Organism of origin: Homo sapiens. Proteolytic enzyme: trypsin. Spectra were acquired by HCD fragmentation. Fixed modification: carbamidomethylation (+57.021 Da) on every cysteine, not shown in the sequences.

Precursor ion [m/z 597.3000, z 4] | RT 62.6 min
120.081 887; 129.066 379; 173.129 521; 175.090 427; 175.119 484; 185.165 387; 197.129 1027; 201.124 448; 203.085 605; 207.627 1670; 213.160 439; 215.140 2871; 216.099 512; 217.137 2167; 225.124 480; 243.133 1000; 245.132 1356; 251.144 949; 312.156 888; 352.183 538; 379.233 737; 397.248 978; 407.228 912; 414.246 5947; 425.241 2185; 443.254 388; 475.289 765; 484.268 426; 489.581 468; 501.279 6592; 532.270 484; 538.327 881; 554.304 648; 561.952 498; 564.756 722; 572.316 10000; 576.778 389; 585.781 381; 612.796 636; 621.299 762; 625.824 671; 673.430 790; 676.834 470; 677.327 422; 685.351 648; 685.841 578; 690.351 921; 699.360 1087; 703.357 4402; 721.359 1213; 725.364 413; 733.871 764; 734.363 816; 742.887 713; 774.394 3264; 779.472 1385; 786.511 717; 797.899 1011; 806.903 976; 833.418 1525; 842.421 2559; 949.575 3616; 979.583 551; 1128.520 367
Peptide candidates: {"EISLLNSIHENFSQAMASPAAR": 0.99}
Formula: C102H164N30O34S
Monoisotopic mass: 2385.1747 Da
Bond coverage: 10 of 21
Protein: Coiled-coil domain-containing protein 93 (CCDC93, Q567U6)
Protein's organism: Homo sapiens
Measured neutral mass: 2385.171 Da
Stretches of unproven order: E1-I2, S3-L4, L5-N11, S13-Q14, P19-A21
Fragment matches:
120.081 887 = immonium F; 129.066 379 = unassigned; 173.129 521 = internal IS-CO; 175.090 427 = internal AM-CO; 175.119 484 = y_1; 185.165 387 = unassigned; 197.129 1027 = unassigned; 201.124 448 = internal IS; 203.085 605 = internal AM; 207.627 1670 = y_4²⁺; 213.160 439 = unassigned; 215.140 2871 = a_2; 216.099 512 = internal SQ; 217.137 2167 = unassigned; 225.124 480 = b_2-H2O; 243.133 1000 = b_2; 245.132 1356 = unassigned; 251.144 949 = y_5²⁺; 312.156 888 = b_3-H2O; 352.183 538 = y_7²⁺; 379.233 737 = unassigned; 397.248 978 = unassigned; 407.228 912 = unassigned; 414.246 5947 = y_4; 425.241 2185 = b_4-H2O; 443.254 388 = b_4; 475.289 765 = unassigned; 484.268 426 = unassigned; 489.581 468 = unassigned; 501.279 6592 = y_5; 532.270 484 = unassigned; 538.327 881 = b_5-H2O; 554.304 648 = y_6-H2O; 561.952 498 = unassigned; 564.756 722 = unassigned; 572.316 10000 = y_6; 576.778 389 = unassigned; 585.781 381 = unassigned; 612.796 636 = unassigned; 621.299 762 = unassigned; 625.824 671 = b_11²⁺; 673.430 790 = unassigned; 676.834 470 = unassigned; 677.327 422 = unassigned; 685.351 648 = y_7-H2O; 685.841 578 = unassigned; 690.351 921 = b_12-H2O²⁺; 699.360 1087 = b_12²⁺; 703.357 4402 = y_7; 721.359 1213 = unassigned; 725.364 413 = unassigned; 733.871 764 = b_13-H2O²⁺; 734.363 816 = b_13-NH3²⁺; 742.887 713 = unassigned; 774.394 3264 = y_8; 779.472 1385 = unassigned; 786.511 717 = unassigned; 797.899 1011 = b_14-H2O²⁺; 806.903 976 = b_14²⁺; 833.418 1525 = b_15-H2O²⁺; 842.421 2559 = b_15²⁺; 949.575 3616 = unassigned; 979.583 551 = unassigned; 1128.520 367 = unassigned